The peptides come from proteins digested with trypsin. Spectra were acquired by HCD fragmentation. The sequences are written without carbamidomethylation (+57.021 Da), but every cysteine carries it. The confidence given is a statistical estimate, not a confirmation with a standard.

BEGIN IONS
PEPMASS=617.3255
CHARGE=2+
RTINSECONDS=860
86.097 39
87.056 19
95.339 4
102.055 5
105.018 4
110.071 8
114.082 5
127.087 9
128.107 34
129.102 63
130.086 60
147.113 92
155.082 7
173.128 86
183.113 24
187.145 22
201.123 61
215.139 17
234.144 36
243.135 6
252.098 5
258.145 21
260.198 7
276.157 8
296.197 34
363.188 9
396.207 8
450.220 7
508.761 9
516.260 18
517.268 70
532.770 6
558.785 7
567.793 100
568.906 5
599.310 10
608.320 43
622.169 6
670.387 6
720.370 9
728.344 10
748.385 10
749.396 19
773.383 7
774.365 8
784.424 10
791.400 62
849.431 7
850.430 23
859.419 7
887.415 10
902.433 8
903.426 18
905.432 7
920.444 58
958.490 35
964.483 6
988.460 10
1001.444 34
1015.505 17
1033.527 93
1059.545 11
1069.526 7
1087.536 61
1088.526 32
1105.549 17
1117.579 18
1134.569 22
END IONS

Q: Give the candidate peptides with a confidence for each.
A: VTLEARNSSEK
Estimated probability: 0.99

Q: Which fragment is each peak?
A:
immonium L/I: 86.10
immonium N: 87.06
immonium E: 102.06
y1-H2O: 129.10
y1-NH3: 130.09
y1: 147.11
a2: 173.13
b2-H2O: 183.11
internal TL-CO: 187.15
b2: 201.12
internal TL: 215.14
internal LE: 243.14
y2-H2O: 258.15
y2: 276.16
b3-H2O: 296.20
y3: 363.19
y7 2+: 396.21
y4: 450.22
y9 2+: 517.27
y10-H2O 2+: 558.79
y10 2+: 567.79
prec-H2O 2+: 608.32
b6: 670.39
y6: 720.37
y7-H2O: 773.38
y7-NH3: 774.37
b7: 784.42
y7: 791.40
y8-H2O: 902.43
y8-NH3: 903.43
y8: 920.44
b9: 958.49
y9: 1033.53
a10: 1059.55
b10-H2O: 1069.53
b10: 1087.54
y10: 1134.57

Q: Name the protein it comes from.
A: Coilin (COIL, P38432), residues 264 to 274.

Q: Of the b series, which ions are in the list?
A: b2, b6, b7, b9 and b10.

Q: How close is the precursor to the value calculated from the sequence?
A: Calculation gives m/z 617.3253, hence an error of +0.3 ppm.

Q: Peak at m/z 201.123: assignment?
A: Ion: b2. m/z: 201.123. Corresponds to the first 2 residues (VT), charge 1+.